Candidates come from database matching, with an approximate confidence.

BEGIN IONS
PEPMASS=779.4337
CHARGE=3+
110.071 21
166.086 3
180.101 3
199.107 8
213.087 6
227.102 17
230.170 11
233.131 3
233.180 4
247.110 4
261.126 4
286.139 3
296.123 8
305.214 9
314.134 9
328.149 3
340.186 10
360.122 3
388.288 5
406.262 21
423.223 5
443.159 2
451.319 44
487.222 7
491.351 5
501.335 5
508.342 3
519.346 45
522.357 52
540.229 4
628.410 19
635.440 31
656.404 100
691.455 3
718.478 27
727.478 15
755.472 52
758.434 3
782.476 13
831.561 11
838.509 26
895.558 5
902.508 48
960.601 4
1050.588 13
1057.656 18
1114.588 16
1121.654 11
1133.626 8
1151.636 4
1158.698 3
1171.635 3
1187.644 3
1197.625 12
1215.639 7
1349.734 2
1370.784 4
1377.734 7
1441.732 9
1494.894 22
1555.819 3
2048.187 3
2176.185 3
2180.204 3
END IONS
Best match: [+304.2071]-TIHVM[+15.9949]PDTPEIM[+15.9949]LAK[+304.2071] (secure, 99%)
Modified residues: a TMTpro tag on the N-terminus, oxidation on M5, oxidation on M12 and a TMTpro tag on K15 | Precursor error: +0.7 ppm | Backbone bonds with an ion: 12 of 14 | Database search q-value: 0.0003 | Protein: Nebulin (Neb, A0A571BF58) | Protein's organism: Mus musculus
Annotation:
| m/z | ion |
|---|---|
| 110.071 | imm. H |
| 199.107 | internal TP |
| 213.087 | internal PD |
| 227.102 | internal PE |
| 233.131 | internal IM[+15.9949]-CO |
| 247.110 | internal VM[+15.9949] |
| 261.126 | internal IM[+15.9949] |
| 296.123 | internal PDT-H2O |
| 305.214 | whole tag |
| 314.134 | internal PDT |
| 328.149 | internal TPE |
| 340.186 | internal PEI |
| 360.122 | internal M[+15.9949]PD |
| 406.262 | b1 |
| 451.319 | y1 |
| 487.222 | internal PEIM[+15.9949] |
| 491.351 | a2 |
| 501.335 | b2-H2O |
| 519.346 | b2 |
| 522.357 | y2 |
| 540.229 | internal PDTPE |
| 628.410 | a3 |
| 635.440 | y3 |
| 656.404 | b3 |
| 718.478 | y4-CH4SO |
| 727.478 | a4 |
| 755.472 | b4 |
| 782.476 | y4 |
| 831.561 | y5-CH4SO |
| 838.509 | b5-CH4SO |
| 895.558 | y5 |
| 902.508 | b5 |
| 960.601 | y6-CH4SO |
| 1050.588 | b7-CH4SO |
| 1057.656 | y7-CH4SO |
| 1114.588 | b7 |
| 1121.654 | y7 |
| 1151.636 | b8-CH4SO |
| 1158.698 | y8-CH4SO |
| 1187.644 | a8 |
| 1197.625 | b8-H2O |
| 1215.639 | b8 |
| 1370.784 | y10-CH4SO |
| 1377.734 | b10-CH4SO |
| 1441.732 | b10 |

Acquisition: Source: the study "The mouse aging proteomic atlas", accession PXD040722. Sample organism: Mus musculus. Conditions of this sample: strain: C57BL/6J; genotype: wild type; mixed in run: ages 6, 15, 24 and 30 months. Cleavage enzyme: trypsin. Instrument = Orbitrap Fusion Lumos.